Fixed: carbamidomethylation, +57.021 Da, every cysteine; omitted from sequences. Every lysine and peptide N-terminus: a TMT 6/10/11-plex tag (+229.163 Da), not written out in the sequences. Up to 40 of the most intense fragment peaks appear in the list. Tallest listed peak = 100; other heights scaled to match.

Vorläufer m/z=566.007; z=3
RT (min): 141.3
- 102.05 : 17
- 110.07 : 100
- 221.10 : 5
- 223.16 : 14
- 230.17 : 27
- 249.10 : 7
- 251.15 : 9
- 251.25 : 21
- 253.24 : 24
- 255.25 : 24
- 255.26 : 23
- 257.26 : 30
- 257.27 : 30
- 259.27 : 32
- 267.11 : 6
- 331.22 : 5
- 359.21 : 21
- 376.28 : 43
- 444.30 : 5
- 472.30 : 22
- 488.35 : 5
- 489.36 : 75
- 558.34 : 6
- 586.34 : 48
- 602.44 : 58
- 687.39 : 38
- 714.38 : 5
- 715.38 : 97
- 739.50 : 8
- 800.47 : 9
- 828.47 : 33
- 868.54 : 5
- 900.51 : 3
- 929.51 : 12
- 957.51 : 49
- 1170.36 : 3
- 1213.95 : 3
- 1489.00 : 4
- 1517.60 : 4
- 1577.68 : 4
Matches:
#1 ELNELEHLLK (99%)
Chemical formula: C71[13C]8H132N16[15N]2O22
Theoretical neutral mass: 1694.9973 Da
Matched intensity: 76%
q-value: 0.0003
Observed mass: 1694.999 Da
Assigned peaks:
102.05: immonium E
110.07: immonium H
223.16: int. HL-CO
230.17: cleaved tag
249.10: int. EH-H2O
251.15: int. HL
267.11: int. EH
331.22: a1
359.21: b1
376.28: y1
444.30: a2
472.30: b2
489.36: y2
558.34: a3
586.34: b3
602.44: y3
687.39: a4
715.38: b4
739.50: y4
800.47: a5
828.47: b5
868.54: y5
929.51: a6
957.51: b6

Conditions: Derived from Mytilus galloprovincialis. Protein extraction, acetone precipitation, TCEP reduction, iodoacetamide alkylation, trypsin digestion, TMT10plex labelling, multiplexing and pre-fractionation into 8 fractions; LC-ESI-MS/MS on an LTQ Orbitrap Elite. Proteins were digested with trypsin. The experiment used LTQ Orbitrap Elite as its mass spectrometer.